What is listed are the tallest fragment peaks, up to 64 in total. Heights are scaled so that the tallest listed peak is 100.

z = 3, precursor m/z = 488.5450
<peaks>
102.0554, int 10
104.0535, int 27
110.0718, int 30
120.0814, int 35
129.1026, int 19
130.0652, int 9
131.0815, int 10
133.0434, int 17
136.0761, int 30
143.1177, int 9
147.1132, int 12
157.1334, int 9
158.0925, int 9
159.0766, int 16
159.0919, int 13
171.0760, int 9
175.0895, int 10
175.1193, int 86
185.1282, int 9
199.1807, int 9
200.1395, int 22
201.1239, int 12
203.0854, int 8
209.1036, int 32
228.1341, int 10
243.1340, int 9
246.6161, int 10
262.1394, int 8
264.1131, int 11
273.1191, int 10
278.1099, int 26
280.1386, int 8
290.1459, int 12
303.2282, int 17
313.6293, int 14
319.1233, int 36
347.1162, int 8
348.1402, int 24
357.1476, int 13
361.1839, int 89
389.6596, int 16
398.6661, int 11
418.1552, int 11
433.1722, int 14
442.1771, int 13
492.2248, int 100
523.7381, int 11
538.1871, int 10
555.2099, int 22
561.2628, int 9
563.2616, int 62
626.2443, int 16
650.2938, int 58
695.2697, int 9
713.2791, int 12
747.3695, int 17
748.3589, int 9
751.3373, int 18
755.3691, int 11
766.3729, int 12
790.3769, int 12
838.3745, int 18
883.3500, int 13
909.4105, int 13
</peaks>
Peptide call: C(+57.02)WAHASTSAMADR
P(correct): 99%
Close rivals: nothing close
Formula: C59H90N20O20S2
Precursor mass error: +3.4 ppm
Share of listed intensity explained: 70%
Species: Homo sapiens
Neutral mass: 1462.613 Da
Fragment ions: y4 = 492.2248, y3 = 361.1839, y1 = 175.1193, y5 = 563.2616, y6 = 650.2938, a2 = 319.1233, internal AH = 209.1036, imm H = 110.0718, imm M = 104.0535, b4^2 = 278.1099, b6-H2O^2 = 348.1402, b4 = 555.2099, y8 = 838.3745, y7 = 751.3373, a1 = 133.0434, internal AS = 159.0766, b5^2 = 313.6293, imm W = 159.0919, y9 = 909.4105, b6^2 = 357.1476, b8-H2O = 883.3500, b8-H2O^2 = 442.1771, y2 = 290.1459, b6 = 713.2791, b3 = 418.1552, y10^2 = 523.7381, b7-H2O^2 = 398.6661, y2-NH3 = 273.1191, internal AS-CO = 131.0815, y4^2 = 246.6161, internal AM-CO = 175.0895, b6-H2O = 695.2697, y1-NH3 = 158.0925, internal AHA = 280.1386, b2 = 347.1162, internal AM = 203.0854

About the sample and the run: The origin of the sample is Homo sapiens. Sample details: material: colorectal tissue, microdissected cells (FFPE); clinical group: normal mucosa. Peptides were fragmented with HCD.